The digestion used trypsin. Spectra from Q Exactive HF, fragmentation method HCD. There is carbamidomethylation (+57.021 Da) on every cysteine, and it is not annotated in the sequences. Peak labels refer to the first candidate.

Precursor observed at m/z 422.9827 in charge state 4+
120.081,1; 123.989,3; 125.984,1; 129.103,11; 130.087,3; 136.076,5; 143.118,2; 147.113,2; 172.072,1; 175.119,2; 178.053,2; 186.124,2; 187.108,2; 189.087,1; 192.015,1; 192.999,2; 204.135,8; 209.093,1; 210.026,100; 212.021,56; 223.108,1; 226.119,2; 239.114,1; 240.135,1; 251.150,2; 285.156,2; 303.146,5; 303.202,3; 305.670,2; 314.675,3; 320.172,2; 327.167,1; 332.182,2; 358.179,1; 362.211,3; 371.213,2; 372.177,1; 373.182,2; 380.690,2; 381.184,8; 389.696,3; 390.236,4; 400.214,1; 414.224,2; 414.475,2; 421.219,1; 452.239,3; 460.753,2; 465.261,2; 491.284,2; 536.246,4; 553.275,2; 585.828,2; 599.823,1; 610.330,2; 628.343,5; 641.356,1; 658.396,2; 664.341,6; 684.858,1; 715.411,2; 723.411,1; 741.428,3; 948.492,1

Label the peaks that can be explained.
129.103 y_1-H2O | 204.135 y_2 | 381.184 b_6-NH3++ | 664.341 b_5 | 136.076 Imm-Y | 628.343 y_6 | 303.146 b_2-NH3 | 536.246 b_4 | 390.236 y_4 | 303.202 y_3 | 130.087 y_1-NH3 | 314.675 y_6++ | 362.211 y_7-H2O++ | 389.696 b_6++ | 741.428 y_7 | 380.690 b_6-H2O++ | 186.124 y_2-H2O | 610.330 y_6-H2O | 371.213 y_7++ | 305.670 y_6-H2O++ | 491.284 y_5 | 320.172 b_2 | 285.156 internal NGI | 187.108 y_2-NH3 | 147.113 y_1 | 373.182 internal RTD | 400.214 b_10+++ | 421.219 b_3 | 948.492 b_8 | 599.823 b_10++ | 723.411 y_7-H2O | 684.858 b_12-H2O++

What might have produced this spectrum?
YRTDKNGIIHTSVGK, 99%

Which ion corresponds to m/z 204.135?
The identity of the m/z 204.135 peak is y_2: the last 2 residues (GK), charge 1+.

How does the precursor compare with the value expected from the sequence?
The theoretical m/z is 422.9824, which gives an error of +0.7 ppm.

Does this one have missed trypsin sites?
Count: 2. Location: after R2 and K5.

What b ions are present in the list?
b2, b3, b4, b5, b6, b8 and b10.